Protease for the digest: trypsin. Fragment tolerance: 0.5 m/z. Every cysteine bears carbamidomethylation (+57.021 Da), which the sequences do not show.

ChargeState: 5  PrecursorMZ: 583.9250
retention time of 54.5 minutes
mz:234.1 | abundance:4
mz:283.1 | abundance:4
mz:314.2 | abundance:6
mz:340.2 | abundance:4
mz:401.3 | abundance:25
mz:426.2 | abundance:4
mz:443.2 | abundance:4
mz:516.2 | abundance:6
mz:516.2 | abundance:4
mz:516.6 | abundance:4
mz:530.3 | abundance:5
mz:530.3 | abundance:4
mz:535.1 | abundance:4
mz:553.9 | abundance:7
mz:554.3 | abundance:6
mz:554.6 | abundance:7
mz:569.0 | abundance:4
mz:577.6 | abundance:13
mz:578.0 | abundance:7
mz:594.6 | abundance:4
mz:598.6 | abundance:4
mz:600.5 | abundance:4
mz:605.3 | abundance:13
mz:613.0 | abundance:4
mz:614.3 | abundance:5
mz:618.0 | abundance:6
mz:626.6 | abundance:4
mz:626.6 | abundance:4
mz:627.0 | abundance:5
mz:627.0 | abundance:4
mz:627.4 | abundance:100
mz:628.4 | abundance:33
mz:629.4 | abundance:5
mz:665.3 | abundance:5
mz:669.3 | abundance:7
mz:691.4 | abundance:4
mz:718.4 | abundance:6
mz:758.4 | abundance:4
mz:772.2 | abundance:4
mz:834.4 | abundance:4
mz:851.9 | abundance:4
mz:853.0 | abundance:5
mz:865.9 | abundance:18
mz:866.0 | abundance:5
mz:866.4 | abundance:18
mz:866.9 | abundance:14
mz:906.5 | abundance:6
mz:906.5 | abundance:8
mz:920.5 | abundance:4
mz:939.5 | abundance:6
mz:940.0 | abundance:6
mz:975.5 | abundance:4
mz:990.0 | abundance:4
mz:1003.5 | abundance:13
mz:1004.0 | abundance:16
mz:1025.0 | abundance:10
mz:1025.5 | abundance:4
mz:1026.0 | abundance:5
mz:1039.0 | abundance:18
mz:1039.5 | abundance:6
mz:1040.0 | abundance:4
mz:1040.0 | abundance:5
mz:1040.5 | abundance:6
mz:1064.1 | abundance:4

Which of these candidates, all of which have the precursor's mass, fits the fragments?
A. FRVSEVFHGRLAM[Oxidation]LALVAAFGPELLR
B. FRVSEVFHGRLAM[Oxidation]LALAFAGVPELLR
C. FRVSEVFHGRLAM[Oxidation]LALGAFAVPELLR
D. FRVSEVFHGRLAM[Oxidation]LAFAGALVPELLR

D.

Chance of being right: 99%
Assignments:
| m/z | ion |
|---|---|
| 401.3 | y3 |
| 530.3 | y4 |
| 577.6 | b15+++ |
| 627.4 | y5 |
| 628.4 | y5 13C |
| 718.4 | b6 |
| 865.9 | b15++ |
| 939.5 | b16++ |
| 1004.0 | b18++ |
| 1039.0 | b19++ |